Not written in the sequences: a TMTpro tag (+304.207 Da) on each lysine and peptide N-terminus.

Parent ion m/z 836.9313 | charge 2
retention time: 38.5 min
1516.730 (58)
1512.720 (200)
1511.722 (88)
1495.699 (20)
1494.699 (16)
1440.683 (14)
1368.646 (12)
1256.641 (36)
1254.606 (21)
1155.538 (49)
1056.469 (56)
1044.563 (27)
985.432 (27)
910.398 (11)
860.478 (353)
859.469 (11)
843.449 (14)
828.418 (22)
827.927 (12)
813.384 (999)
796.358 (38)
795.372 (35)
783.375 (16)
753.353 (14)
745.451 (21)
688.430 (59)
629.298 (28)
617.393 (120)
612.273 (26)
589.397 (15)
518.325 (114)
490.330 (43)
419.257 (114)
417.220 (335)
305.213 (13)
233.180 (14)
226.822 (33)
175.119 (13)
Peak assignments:
* 175.119 = y1 +R
* 417.220 = y4 +GQG
* 629.298 = y6 +PD
* 813.384 = y8 +PS
* 985.432 = y10 +GD
* 1056.469 = y11 +A
* 1155.538 = y12 +V
* 1254.606 = y13 +V
* 419.257 = b1 +N
* 518.325 = b2 +V
* 617.393 = b3 +V
* 688.430 = b4 +A
* 745.451 = b5 +G
* 860.478 = b6 +D
* 1044.563 = b8 +PS
* 1256.641 = b10 +PD
* 612.273 = y6-NH3
* 795.372 = y8-H2O
* 796.358 = y8-NH3
* 910.398 = y9-H2O
* 843.449 = b6-NH3
* 490.330 = a2
* 589.397 = a3
* 827.927 = precursor-H2O²⁺
* 828.418 = precursor-NH3²⁺
* 305.213 = cleaved tag
Matches:
1) NVVAGDPSPDGQGR, 99%
Modified residues: only the fixed ones; Molecular formula: C63[13C]7H114N20[15N]2O25; Theoretical neutral mass: 1671.8501 Da; Mass error: -1.2 ppm; Explained intensity: 84%; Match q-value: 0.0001; Measured neutral mass: 1671.848 Da; Order not fixed by the main ion series: P7-S8, P9-D10, G11-G13

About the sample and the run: Cleavage enzyme: trypsin. Measured on Orbitrap Fusion Lumos.